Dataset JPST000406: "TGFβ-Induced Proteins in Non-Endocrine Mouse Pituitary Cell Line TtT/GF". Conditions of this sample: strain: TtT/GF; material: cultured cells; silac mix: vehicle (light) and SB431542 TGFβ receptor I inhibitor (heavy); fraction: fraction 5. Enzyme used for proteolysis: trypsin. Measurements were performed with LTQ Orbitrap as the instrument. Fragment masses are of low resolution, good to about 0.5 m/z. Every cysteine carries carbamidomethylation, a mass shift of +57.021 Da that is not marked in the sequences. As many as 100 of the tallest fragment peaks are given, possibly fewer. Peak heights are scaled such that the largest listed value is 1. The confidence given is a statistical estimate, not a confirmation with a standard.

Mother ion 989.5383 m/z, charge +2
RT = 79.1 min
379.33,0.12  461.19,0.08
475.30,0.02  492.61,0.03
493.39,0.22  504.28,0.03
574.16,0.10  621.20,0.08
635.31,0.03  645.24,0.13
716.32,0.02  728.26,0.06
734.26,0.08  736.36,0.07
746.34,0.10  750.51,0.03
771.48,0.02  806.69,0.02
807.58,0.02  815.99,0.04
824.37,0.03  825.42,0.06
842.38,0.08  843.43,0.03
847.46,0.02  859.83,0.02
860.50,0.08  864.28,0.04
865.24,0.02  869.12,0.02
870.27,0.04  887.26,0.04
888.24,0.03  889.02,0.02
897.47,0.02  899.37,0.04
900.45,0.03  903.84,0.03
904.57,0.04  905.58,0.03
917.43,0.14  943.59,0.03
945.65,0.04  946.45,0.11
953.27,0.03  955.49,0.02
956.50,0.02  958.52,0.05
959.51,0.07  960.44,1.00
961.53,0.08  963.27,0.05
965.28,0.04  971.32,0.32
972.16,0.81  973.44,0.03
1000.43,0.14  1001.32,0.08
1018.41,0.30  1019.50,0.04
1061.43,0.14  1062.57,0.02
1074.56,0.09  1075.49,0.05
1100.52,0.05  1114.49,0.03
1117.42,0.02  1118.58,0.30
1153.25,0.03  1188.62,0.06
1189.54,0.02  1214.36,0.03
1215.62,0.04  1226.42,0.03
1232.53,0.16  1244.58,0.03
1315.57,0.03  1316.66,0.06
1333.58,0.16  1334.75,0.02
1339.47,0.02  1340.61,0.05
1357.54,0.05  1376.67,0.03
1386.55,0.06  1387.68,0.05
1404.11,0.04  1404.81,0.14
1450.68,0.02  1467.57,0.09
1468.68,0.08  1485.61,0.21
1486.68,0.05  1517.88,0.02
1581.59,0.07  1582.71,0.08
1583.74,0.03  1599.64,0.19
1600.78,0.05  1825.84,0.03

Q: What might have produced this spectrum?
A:
- ALYLIATNGTPELQNPEK(+6) (99%)

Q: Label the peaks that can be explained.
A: 379.33: y3, 461.19: b4, 493.39: y4, 574.16: b5, 621.20: y5, 645.24: b6, 716.32: y6-H2O, 728.26: b7-H2O, 734.26: y6, 746.34: b7, 842.38: b8-H2O, 860.50: b8, 899.37: b9-H2O, 917.43: b9, 960.44: y8, 961.53: y8 13C, 1000.43: b10-H2O, 1018.41: b10, 1019.50: b10 13C, 1061.43: y9, 1062.57: y9 13C, 1100.52: y10-H2O, 1118.58: y10, 1226.42: b12-H2O, 1232.53: y11, 1244.58: b12, 1315.57: y12-H2O, 1333.58: y12, 1334.75: y12 13C, 1340.61: b13-NH3, 1357.54: b13, 1386.55: y13-H2O, 1404.81: y13, 1467.57: b14-H2O, 1485.61: b14, 1486.68: b14 13C, 1581.59: b15-H2O, 1599.64: b15, 1600.78: b15 13C, 1825.84: b17